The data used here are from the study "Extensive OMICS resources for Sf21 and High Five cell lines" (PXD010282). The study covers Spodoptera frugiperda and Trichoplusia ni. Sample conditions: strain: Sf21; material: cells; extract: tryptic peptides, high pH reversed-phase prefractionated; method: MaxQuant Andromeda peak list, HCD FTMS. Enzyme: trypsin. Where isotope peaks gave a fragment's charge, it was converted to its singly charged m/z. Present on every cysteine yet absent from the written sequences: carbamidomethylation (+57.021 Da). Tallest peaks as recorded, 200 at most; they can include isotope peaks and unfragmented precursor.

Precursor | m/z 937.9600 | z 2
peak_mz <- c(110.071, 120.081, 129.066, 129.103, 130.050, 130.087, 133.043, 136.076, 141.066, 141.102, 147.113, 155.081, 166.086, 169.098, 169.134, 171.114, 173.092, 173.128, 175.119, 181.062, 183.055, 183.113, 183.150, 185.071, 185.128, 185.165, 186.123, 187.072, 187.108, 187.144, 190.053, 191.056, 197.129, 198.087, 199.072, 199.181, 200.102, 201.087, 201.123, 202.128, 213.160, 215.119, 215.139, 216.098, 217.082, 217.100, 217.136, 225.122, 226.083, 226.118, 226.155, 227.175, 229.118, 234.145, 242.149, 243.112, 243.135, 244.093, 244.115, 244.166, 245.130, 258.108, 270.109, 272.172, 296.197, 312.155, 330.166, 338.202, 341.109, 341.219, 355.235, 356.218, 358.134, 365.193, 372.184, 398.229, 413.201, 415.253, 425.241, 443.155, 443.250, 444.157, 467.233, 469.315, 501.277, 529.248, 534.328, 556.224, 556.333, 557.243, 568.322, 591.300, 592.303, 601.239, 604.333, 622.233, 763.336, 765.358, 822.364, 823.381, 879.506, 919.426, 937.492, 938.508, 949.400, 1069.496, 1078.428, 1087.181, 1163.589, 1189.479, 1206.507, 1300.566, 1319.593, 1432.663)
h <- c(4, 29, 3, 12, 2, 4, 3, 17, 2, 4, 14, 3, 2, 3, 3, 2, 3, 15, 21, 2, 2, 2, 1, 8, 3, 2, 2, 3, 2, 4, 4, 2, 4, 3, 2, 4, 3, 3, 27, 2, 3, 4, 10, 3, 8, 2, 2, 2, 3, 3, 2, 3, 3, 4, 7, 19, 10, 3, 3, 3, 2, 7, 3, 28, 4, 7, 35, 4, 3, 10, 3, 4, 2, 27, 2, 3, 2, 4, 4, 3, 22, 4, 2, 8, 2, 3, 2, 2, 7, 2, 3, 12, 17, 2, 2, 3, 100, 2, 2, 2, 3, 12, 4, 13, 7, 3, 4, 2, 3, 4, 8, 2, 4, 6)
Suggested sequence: SLEILIQEADPGEDW[Trp->Kynurenin]R
Confidence: 90%
PTMs: oxidation to kynurenine on W15; Molecular formula: C81H127N21O30; Monoisotopic mass: 1873.9058 Da; Precursor error: -0.2 ppm; Intensity explained: 48%; Backbone bonds with an ion: 9 of 15; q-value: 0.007; Measured neutral mass: 1873.905 Da; Order not shown by the fragments: S1-L2, Q7-E8, A9-D10, P11-D14
Interpreted peaks: [(155.08, "internal PG"), (173.09, "internal EA-CO"), (173.13, "a2"), (175.12, "y1"), (183.11, "b2-H2O"), (187.07, "internal AD"), (199.18, "internal IL-CO"), (201.09, "internal EA"), (201.12, "b2"), (202.13, "b2 M+1"), (215.14, "internal LE-CO"), (225.12, "internal LE-H2O"), (227.18, "internal IL"), (242.15, "internal IQ"), (243.14, "internal LE"), (258.11, "internal QE"), (270.11, "internal DPG"), (312.16, "b3-H2O"), (330.17, "b3"), (355.24, "internal LIQ"), (356.22, "internal LEI"), (365.19, "y2"), (415.25, "a4"), (425.24, "b4-H2O"), (443.25, "b4"), (556.33, "b5"), (763.34, "y6"), (949.40, "y8"), (1189.48, "y10-NH3"), (1206.51, "y10"), (1319.59, "y11"), (1432.66, "y12")]